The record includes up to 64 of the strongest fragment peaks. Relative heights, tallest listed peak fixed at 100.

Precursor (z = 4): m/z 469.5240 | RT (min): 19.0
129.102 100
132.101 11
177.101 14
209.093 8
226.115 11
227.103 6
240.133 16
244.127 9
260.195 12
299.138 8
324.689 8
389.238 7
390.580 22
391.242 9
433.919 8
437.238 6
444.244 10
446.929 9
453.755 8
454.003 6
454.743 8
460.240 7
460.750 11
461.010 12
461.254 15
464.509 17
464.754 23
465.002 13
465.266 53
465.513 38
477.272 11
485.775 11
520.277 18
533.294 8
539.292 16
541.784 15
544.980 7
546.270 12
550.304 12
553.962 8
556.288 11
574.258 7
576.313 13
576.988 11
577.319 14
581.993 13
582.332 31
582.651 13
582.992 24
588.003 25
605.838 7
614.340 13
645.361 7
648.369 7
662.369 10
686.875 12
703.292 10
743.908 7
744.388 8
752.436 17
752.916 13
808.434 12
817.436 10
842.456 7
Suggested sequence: KDKTLLRDEKKMEKL, 99%
Modifications: none
Chemical formula: C81H147N23O25S
Theoretical neutral mass: 1874.0659 Da
Intensity explained: 34%
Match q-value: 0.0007
Protein: Talin-1 (TLN1, Q9Y490)
Residues whose order the peaks leave open: K3-L5, L6-E9
Annotated peaks:
precursor-NH3 4+	465.266
precursor-NH3 4+ isotope	465.513
y14 3+	582.992
y4	520.277
b13 3+	539.292
b9-NH3 2+	541.784
b14 3+	581.993
b13 2+	808.434
y2	260.195
b9 2+	550.304
b8-NH3 2+	477.272
y1	132.101
b2-H2O	226.115
b2	244.127
y5 2+	324.689
y5	648.369
b10-NH3 2+	605.838
y10 2+	645.361
y12-NH3 2+	743.908
y3	389.238
b2-NH3	227.103

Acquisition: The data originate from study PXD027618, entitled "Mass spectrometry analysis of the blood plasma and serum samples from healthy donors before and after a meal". The sample analysed here came from Homo sapiens. Healthy donors gave serum before a meal and 3, 5, 7 and 9 h after a meal to follow how microbiota-derived (non-human) peptides in the bloodstream change over time after food intake. Serum peptidomes were searched against a combined human and human-microbiota protein database. Sample conditions: material: blood serum; clinical group: healthy; extract: endogenous peptides (below 10 kDa ultrafiltrate, C18 desalted). Undigested sample; no protease applied. The instrument used was Q Exactive HF.